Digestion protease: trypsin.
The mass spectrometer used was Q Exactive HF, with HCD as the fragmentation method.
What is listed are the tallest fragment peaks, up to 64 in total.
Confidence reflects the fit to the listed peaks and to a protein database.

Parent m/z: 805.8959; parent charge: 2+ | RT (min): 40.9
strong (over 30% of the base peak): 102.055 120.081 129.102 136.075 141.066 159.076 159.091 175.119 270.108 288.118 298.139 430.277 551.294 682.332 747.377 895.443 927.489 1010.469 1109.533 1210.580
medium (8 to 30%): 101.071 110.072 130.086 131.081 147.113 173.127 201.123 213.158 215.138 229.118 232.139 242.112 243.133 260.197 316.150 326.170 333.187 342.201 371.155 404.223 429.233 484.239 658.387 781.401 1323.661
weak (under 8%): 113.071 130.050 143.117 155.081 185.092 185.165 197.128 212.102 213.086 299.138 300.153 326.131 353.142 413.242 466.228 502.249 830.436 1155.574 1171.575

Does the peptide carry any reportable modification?
Nope.

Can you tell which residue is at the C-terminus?
The residue is arginine (R).

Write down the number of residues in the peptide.
Number of residues: 15.

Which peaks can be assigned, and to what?
102.055 = immonium E; 120.081 = immonium F; 131.081 = a(2); 141.066 = b(2)-H2O; 159.076 = b(2); 173.127 = internal TV-CO; 175.119 = y(1); 197.128 = internal LT-H2O; 201.123 = internal TV; 215.138 = internal LT; 232.139 = y(2); 243.133 = internal EL; 270.108 = b(3)-H2O; 288.118 = b(3); 298.139 = internal TVD-H2O; 316.150 = internal TVD; 333.187 = y(3); 404.223 = y(4); 429.233 = internal LTVD; 484.239 = b(5)-H2O; 502.249 = b(5); 551.294 = y(5); 682.332 = y(6); 781.401 = y(7); 895.443 = y(8); 1010.469 = y(9); 1109.533 = y(10); 1210.580 = y(11); 1323.661 = y(12)

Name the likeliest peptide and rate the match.
GTELTVDNVMFATGR
Confidence: 99%